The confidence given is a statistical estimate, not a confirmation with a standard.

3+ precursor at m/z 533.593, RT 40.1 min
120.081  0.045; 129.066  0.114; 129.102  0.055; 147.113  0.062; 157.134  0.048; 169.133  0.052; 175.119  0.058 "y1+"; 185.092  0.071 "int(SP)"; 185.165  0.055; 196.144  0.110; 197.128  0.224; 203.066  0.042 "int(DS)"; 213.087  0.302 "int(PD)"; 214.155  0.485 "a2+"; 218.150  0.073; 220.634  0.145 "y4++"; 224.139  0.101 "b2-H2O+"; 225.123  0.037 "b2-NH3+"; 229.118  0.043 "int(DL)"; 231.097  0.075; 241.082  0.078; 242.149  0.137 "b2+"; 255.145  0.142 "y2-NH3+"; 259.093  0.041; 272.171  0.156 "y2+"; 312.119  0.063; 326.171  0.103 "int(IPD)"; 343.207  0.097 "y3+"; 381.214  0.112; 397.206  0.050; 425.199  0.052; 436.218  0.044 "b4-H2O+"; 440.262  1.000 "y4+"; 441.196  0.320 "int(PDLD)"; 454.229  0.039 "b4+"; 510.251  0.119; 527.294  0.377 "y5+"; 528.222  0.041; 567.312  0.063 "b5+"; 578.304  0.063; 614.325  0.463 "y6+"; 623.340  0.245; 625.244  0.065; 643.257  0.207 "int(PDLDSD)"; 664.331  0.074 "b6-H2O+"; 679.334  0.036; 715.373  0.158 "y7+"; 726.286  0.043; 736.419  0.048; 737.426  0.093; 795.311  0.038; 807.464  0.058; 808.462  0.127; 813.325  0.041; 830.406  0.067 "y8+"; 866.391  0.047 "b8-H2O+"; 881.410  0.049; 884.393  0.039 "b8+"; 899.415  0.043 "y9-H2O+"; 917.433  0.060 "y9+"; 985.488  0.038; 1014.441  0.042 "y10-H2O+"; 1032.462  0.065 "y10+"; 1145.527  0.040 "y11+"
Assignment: QIPDLDSDTSSPAPR
Certainty: almost certain
Molecular formula: C66H107N19O27
Monoisotopic mass: 1597.7584 Da
Share of listed intensity explained: 68%
Backbone bonds with an ion: 12 of 14
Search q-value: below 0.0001
Source protein: UBX domain-containing protein 1 (SMACR_03176, A0A8S8ZYP6)
Taxon: Sordaria macrospora
Residues the ladder does not order: Q1-I2, P3-D4

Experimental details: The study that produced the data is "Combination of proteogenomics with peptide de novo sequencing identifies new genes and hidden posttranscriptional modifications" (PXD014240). The sample comes from Sordaria macrospora. Conditions of this sample: strain: R19027 (wild type); genotype: wild type; genome: PRJNA391581; material: mycelium; time: 7 days; medium: BMM liquid medium; method: trypsin digestion, pH 8. Peptides were produced with trypsin as the protease.